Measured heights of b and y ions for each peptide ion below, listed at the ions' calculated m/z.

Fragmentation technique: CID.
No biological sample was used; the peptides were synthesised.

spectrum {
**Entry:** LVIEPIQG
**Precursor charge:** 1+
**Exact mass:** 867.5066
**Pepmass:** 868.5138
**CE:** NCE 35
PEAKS
317.182[3] (y3)
414.235[84] (y4)
455.286[5] (b4)
543.277[16] (y5)
552.339[5] (b5)
656.361[21] (y6)
665.423[36] (b6)
755.430[2] (y7)
793.482[100] (b7)
}

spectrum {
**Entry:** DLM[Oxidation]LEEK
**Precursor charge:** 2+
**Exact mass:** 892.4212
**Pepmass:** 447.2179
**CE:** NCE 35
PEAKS
147.113[10] (y1)
229.118[27] (b2)
276.155[19] (y2)
333.162[9] (y5++)
376.154[22] (b3)
389.704[19] (y6++)
405.198[19] (y3)
489.238[8] (b4)
518.282[47] (y4)
618.280[16] (b5)
665.317[100] (y5)
747.323[16] (b6)
}

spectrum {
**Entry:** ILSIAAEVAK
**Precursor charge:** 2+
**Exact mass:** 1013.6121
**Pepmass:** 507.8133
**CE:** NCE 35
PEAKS
227.175[28] (b2)
314.207[6] (b3)
317.218[1] (y3)
394.729[2] (y8++)
427.292[3] (b4)
446.261[3] (y4)
517.298[10] (y5)
569.366[1] (b6)
588.335[24] (y6)
701.419[9] (y7)
788.451[100] (y8)
868.514[1] (b9)
901.535[3] (y9)
}

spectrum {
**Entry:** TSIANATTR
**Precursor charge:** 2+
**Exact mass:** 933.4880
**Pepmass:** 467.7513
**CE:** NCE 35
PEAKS
175.119[3] (y1)
189.087[19] (b2)
276.167[10] (y2)
302.171[13] (b3)
373.208[56] (b4)
377.214[31] (y3)
417.227[6] (y8++)
448.251[20] (y4)
487.251[4] (b5)
558.288[5] (b6)
562.294[59] (y5)
633.331[100] (y6)
659.336[2] (b7)
746.416[55] (y7)
833.448[2] (y8)
}

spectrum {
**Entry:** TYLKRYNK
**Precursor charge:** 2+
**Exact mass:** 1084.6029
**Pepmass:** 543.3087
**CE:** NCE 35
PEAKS
261.156[9] (y2)
265.118[68] (b2)
378.202[18] (b3)
411.253[91] (y6++)
424.219[14] (y3)
470.256[100] (b7++)
492.785[27] (y7++)
580.320[50] (y4)
662.398[14] (b5)
708.415[68] (y5)
821.499[86] (y6)
825.462[9] (b6)
939.505[27] (b7)
}

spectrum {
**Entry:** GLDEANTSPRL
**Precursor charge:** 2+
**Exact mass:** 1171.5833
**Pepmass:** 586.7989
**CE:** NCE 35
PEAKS
171.113[1] (b2)
286.140[10] (b3)
287.171[1] (y5++)
288.203[6] (y2)
385.256[100] (y3)
415.182[8] (b4)
444.233[3] (y8++)
472.288[94] (y4)
486.219[28] (b5)
501.746[24] (y9++)
521.252[20] (b10++)
558.288[6] (y10++)
573.336[49] (y5)
600.262[14] (b6)
687.378[70] (y6)
701.310[31] (b7)
758.416[52] (y7)
788.342[34] (b8)
885.395[5] (b9)
887.458[9] (y8)
1002.485[16] (y9)
1041.496[4] (b10)
}

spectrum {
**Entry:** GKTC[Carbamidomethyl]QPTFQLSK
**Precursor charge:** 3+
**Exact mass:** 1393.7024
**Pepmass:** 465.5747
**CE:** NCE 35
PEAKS
186.124[17] (b2)
234.145[8] (y2)
288.134[25] (b5++)
347.229[8] (y3)
387.184[42] (b7++)
410.732[100] (y7++)
447.202[33] (b4)
475.287[17] (y4)
575.261[42] (b5)
581.290[8] (b10++)
605.300[17] (y10++)
622.356[58] (y5)
624.806[8] (b11++)
820.456[33] (y7)
}